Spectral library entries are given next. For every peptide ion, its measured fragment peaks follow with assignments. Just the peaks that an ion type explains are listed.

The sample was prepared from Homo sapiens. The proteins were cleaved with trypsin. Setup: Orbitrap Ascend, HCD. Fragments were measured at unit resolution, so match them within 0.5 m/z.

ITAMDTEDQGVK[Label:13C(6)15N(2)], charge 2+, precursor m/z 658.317
137.07 <11> [y1-18]
155.15 <11> [y1]
187.07 <46> [a2]
197.09 <40> [b2-18]
215.07 <26> [b2]
268.11 <45> [b3-18]
286.09 <10> [b3]
311.21 <12> [y3]
342.17 <24> [y6^2]
421.25 <8> [y4-18]
439.21 <22> [y4]
554.26 <17> [y5]
615.38 <14> [b6-18]
649.43 <9> [parent-18^2]
683.40 <19> [y6]
784.43 <49> [y7]
899.47 <91> [y8]
1030.48 <81> [y9]
1101.53 <100> [y10]
1202.59 <36> [y11]
Match probability: 99%

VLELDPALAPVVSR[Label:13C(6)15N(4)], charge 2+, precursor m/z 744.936
185.15 <16> [y1 or a2]
213.14 <15> [b2]
272.13 <3> [y2]
324.15 <2> [b3-18]
342.19 <14> [b3]
353.12 <6> [y3-18]
371.18 <3> [y3]
455.20 <3> [b4]
460.33 <6> [y9^2]
470.16 <3> [y4]
542.33 <3> [a5]
549.37 <5> [y5-18]
567.33 <12> [y5]
568.42 <2> [y5 13C]
570.28 <4> [b5]
638.38 <11> [y6]
738.46 <4> [b7]
751.51 <10> [y7]
822.51 <5> [y8]
901.52 <3> [y9-18]
919.57 <100> [y9]
920.51 <6> [y9 13C]
1016.57 <2> [y10-18]
1034.64 <24> [y10]
1147.64 <9> [y11]
Match probability: 99%

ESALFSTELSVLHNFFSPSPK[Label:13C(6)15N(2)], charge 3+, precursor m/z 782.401
199.15 <29> [b2-18]
252.10 <43> [y2]
270.06 <32> [b3-18]
288.07 <25> [b3]
339.17 <19> [y3]
383.18 <25> [b4-18]
401.14 <16> [b4]
436.20 <21> [y4]
523.28 <26> [y5]
639.36 <19> [b12^2]
684.45 <31> [y12^2]
740.94 <27> [y13^2]
805.39 <17> [y14^2]
817.43 <19> [y7]
855.75 <58> [y15^2]
890.63 <22> [y16-18^2]
899.48 <83> [y16^2]
931.58 <28> [y8]
932.61 <16> [y8 13C]
973.13 <100> [y17^2]
978.58 <23> [b9]
1029.68 <25> [y18^2]
1068.57 <45> [y9]
1181.63 <47> [y10]
1367.73 <33> [y12]
Match probability: 99%

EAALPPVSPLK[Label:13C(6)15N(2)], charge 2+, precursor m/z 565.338
137.08 <8> [y1-18]
155.11 <12> [y1]
173.07 <5> [a2]
183.10 <6> [b2-18]
201.13 <11> [b2]
244.13 <5> [a3]
254.10 <8> [b3-18]
272.10 <16> [b3]
365.23 <5> [y3]
373.21 <13> [y7^2]
385.19 <4> [b4]
648.46 <13> [y6]
727.47 <5> [y7-18]
745.50 <100> [y7]
858.60 <8> [y8]
929.67 <5> [y9]
Match probability: 99%

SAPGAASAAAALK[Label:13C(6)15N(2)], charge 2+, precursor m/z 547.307
130.97 <10> [a2]
155.13 <16> [y1]
268.18 <4> [y2]
384.35 <4> [b5]
410.46 <6> [y4]
468.24 <100> [y11^2]
481.49 <7> [y5]
538.30 <12> [parent-18^2]
552.40 <4> [y6]
639.45 <24> [y7]
710.47 <23> [y8]
781.51 <21> [y9]
838.52 <42> [y10]
935.61 <12> [y11]
Match probability: 99%

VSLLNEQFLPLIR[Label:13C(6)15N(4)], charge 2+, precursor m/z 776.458
159.05 <8> [a2]
169.11 <18> [b2-18]
185.07 <33> [y1]
187.04 <16> [b2]
282.20 <35> [b3-18]
300.07 <8> [b3]
385.21 <14> [a4 or y6^2]
411.21 <13> [y3]
490.36 <18> [y4-18]
504.41 <13> [y8-18^2]
508.38 <86> [y4]
510.26 <11> [b5-17]
621.40 <38> [y5]
639.27 <13> [b6-17]
656.30 <8> [b6]
767.51 <17> [parent-18^2]
768.53 <46> [y6]
878.59 <9> [y7-18]
896.56 <63> [y7]
1025.63 <38> [y8]
1139.66 <100> [y9]
1252.71 <40> [y10]
Match probability: 99%